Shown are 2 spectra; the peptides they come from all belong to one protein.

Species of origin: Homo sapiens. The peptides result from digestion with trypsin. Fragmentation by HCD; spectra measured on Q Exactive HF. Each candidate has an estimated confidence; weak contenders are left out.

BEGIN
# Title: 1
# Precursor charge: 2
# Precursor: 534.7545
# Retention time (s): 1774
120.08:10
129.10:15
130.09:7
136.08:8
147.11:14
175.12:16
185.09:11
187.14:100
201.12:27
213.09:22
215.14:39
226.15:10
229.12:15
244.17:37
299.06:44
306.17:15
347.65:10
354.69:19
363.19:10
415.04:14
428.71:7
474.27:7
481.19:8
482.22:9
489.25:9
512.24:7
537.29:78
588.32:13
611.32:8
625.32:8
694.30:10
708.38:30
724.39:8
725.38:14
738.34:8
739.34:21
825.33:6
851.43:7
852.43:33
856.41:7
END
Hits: {"PDMHVNMPK": "99%"}
Ion assignments:
129.10  y1-H2O
130.09  y1-NH3
147.11  y1
185.09  a2
213.09  b2
226.15  y2-H2O
244.17  y2
347.65  b6++
363.19  y6++
428.71  y7++
481.19  b4
482.22  internal MHVN
489.25  y4
588.32  y5
694.30  b6
725.38  y6
825.33  b7
856.41  y7

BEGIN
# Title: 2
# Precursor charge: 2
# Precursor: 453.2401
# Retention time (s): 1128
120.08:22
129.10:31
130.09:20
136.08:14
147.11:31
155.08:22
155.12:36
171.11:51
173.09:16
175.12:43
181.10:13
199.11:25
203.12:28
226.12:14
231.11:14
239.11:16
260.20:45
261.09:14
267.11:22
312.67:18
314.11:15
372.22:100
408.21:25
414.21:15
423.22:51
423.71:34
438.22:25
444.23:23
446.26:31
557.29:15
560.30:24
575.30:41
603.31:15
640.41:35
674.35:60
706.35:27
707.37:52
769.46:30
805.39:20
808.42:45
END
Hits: {"PTFSTPGAK": "99%"}
Ion assignments:
120.08  F immonium
129.10  y1-H2O
130.09  y1-NH3
147.11  y1
171.11  a2
181.10  b2-H2O
199.11  b2
226.12  internal PGA
372.22  y4
560.30  y6
707.37  y7
808.42  y8

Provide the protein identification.
Neuroblast differentiation-associated protein AHNAK (AHNAK, Q09666).